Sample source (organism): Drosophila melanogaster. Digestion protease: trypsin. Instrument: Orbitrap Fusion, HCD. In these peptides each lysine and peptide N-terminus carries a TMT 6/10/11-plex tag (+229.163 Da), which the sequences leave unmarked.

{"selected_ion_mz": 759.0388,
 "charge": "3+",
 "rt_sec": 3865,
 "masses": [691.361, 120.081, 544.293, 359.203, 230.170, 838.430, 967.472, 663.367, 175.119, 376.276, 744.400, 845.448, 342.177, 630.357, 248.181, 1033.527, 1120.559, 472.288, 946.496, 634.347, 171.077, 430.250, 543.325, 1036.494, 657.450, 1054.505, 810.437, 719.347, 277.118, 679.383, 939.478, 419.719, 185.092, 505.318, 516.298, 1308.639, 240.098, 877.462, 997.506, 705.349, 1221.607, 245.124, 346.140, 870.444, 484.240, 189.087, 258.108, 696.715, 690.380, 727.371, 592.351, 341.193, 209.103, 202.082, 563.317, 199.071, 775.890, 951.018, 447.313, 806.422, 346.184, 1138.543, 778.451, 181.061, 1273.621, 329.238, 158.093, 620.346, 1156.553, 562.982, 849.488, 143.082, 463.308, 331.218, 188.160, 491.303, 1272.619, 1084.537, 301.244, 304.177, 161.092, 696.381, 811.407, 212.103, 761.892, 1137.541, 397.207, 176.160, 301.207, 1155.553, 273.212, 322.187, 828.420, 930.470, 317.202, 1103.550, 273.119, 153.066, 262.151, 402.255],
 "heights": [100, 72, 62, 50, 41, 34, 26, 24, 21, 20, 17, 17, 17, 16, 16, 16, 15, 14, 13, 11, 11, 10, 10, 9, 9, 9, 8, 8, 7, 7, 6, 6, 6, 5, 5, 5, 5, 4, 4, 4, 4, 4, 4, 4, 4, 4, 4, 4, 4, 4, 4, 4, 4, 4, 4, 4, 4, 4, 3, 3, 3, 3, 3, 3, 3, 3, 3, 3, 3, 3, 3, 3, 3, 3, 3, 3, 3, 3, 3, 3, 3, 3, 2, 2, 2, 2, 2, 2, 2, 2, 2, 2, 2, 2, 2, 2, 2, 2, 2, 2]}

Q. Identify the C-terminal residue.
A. R (arginine).

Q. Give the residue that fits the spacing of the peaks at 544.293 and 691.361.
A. That is a gap of 147.068, so it matches phenylalanine (F) (residue mass 147.068).

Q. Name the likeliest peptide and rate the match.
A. EANFFESTSSTTNSALPSR
Confidence: 98%

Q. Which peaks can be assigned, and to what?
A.
m/z 120.081: imm F
m/z 158.093: y(1)-NH3
m/z 161.092: int ST-CO
m/z 171.077: int ST-H2O
m/z 175.119: y(1)
m/z 185.092: int PS
m/z 189.087: int ST
m/z 202.082: int NS
m/z 230.170: whole tag
m/z 245.124: y(2)-NH3
m/z 262.151: y(2)
m/z 273.119: int NSA
m/z 277.118: int FE
m/z 331.218: a(1)
m/z 341.193: y(3)-H2O
m/z 342.177: y(3)-NH3
m/z 359.203: y(3)
m/z 402.255: a(2)
m/z 430.250: b(2)
m/z 472.288: y(4)
m/z 516.298: a(3)
m/z 543.325: y(5)
m/z 544.293: b(3)
m/z 630.357: y(6)
m/z 663.367: a(4)
m/z 691.361: b(4)
m/z 719.347: y(14)++
m/z 727.371: y(7)-NH3
m/z 744.400: y(7)
m/z 810.437: a(5)
m/z 828.420: y(8)-NH3
m/z 838.430: b(5)
m/z 845.448: y(8)
m/z 939.478: a(6)
m/z 946.496: y(9)
m/z 967.472: b(6)
m/z 1033.527: y(10)
m/z 1036.494: b(7)-H2O
m/z 1054.505: b(7)
m/z 1120.559: y(11)
m/z 1137.541: b(8)-H2O
m/z 1138.543: b(8)-H2O isotope
m/z 1155.553: b(8)
m/z 1156.553: b(8) isotope
m/z 1221.607: y(12)
m/z 1308.639: y(13)